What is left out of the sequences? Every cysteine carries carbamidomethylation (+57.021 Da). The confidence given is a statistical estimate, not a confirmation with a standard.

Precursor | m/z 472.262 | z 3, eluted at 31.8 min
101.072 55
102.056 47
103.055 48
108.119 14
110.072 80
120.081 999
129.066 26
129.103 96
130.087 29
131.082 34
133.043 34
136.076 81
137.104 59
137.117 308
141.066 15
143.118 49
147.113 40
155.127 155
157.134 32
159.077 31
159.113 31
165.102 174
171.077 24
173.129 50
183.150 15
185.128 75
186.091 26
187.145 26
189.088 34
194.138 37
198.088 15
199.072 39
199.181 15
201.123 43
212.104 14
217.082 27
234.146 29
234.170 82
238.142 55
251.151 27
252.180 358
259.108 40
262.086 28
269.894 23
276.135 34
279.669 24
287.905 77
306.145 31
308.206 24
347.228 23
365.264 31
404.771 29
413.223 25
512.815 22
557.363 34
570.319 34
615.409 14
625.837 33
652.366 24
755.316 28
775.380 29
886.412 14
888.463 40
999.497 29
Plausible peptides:
* FQDTDGK(+8.01)HLLPK(+8.01), 99%
Modified residues: a heavy SILAC label on K7 and a heavy SILAC label on K12
Chemical formula: C51[13C]12H99N13[15N]4O19
Monoisotopic mass: 1413.7587 Da
Share of listed intensity explained: 60%
Backbone bonds with an ion: 7 of 11
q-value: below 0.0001
Protein match: 6-phosphogluconate dehydrogenase, decarboxylating (PGD, P52209)
Protein positions: 242-253
Residues whose order the peaks leave open: F1-Q2, T4-D5, G6-K7, H8-L9
Interpreted peaks: imm F (120.08), y(2) (252.18), y(1)-H2O (137.12), y(1) (155.13), y(2)-H2O (234.17), imm H (110.07), imm Q (101.07), b(2)-NH3 (259.11), DT-H2O internal (199.07), GK(+8.01) internal (194.14), DT-CO internal (189.09), b(2) (276.14), y(10)^2 (570.32), y(11)-NH3^2 (625.84), y(3) (365.26), y(7)^2 (404.77), HL internal (251.15), DT internal (217.08), y(5)^2 (308.21), y(9)^2 (512.82), y(5) (615.41)

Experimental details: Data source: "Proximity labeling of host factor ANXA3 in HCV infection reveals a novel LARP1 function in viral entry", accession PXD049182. Experimental condition: organism: Homo sapiens; hepatitis C virus; strain: Huh7.5; material: cell lysate streptavidin pull-down; extract: biotinylated proteins, streptavidin enrichment, in-gel trypsin digest. The peptides result from digestion with trypsin. The mass spectrometer used was Q Exactive, with HCD as the fragmentation method.